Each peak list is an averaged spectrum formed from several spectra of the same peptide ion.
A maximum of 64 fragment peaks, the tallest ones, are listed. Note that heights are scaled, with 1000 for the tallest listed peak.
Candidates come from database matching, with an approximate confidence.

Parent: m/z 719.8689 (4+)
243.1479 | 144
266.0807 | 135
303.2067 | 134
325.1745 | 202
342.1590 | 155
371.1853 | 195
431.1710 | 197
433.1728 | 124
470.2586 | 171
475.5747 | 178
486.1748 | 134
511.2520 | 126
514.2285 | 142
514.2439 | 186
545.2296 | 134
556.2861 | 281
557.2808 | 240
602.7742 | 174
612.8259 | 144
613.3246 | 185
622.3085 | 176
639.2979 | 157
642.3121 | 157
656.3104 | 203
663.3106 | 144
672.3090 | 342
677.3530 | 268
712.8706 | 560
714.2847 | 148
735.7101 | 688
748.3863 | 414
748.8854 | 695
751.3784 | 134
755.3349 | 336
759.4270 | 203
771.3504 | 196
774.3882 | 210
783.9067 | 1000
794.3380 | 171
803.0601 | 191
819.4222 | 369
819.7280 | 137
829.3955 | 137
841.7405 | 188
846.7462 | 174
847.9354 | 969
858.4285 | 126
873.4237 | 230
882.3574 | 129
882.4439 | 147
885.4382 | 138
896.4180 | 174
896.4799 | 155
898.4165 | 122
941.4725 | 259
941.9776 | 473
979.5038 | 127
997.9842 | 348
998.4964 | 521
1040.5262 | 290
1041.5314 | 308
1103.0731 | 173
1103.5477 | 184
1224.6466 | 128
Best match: GAIVESDPLNWGAAAAELAGSHLDEVKR 99%
Molecular formula: C125H198N36O42 | Monoisotopic mass: 2875.4464 Da | Share of listed intensity explained: 61% | Backbone bonds with an ion: 16 of 27 | Protein match: Phenylalanine/tyrosine ammonia-lyase (PAL1, Q8VXG7) | Location: 5-32 | Stretches of unproven order: G1-E5, P8-L9, N10-W11, G20-S21, L23-V26, K27-R28
Peak labels:
y(15)++: 783.91
y(17)++: 847.94
y(14)++ isotope: 748.89
y(21)+++: 735.71
y(13)++: 712.87
y(19)++ isotope: 998.50
y(14)++: 748.39
y(16)++: 819.42
y(19)++: 997.98
b(7)+: 672.31
y(9)+ isotope: 1041.53
y(9)+: 1040.53
y(10)++: 556.29
y(12)++: 677.35
b(6)+: 557.28
y(6)+: 759.43
internal VESD: 431.17
y(10)+++: 371.19
y(23)+++: 803.06
y(11)++ isotope: 613.32
y(13)+++: 475.57
y(21)++: 1103.07
b(5)+: 470.26
y(7)+: 896.48
b(9)+: 882.44
y(11)++: 612.83
y(2)+: 303.21
y(11)+: 1224.65
internal PLNW: 511.25

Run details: The sample was taken from Zea mays. Fragmented by CID.